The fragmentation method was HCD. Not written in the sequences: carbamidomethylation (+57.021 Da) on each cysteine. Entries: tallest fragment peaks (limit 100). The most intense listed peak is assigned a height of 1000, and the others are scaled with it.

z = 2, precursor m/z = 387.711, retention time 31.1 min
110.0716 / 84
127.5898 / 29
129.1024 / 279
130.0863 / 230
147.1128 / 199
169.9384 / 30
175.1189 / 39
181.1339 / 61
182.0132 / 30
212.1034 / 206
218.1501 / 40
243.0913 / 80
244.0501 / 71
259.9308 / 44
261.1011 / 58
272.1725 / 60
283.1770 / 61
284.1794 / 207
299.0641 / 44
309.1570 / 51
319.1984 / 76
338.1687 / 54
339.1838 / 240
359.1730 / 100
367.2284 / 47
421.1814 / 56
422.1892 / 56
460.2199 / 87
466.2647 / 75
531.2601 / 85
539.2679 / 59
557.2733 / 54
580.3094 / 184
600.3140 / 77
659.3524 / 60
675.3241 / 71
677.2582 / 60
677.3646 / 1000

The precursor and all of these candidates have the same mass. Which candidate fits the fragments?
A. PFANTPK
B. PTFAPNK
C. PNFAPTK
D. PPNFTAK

Pick D, PPNFTAK.

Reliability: 99%
Peaks accounted for:
m/z 147.1128: y1
m/z 218.1501: y2
m/z 319.1984: y3
m/z 466.2647: y4
m/z 580.3094: y5
m/z 677.3646: y6
m/z 339.1838: y6^2
m/z 309.1570: b3
m/z 557.2733: b5
m/z 129.1024: y1-H2O
m/z 130.0863: y1-NH3
m/z 659.3524: y6-H2O
m/z 539.2679: b5-H2O
m/z 212.1034: int PN
m/z 359.1730: int PNF
m/z 460.2199: int PNFT
m/z 531.2601: int PNFTA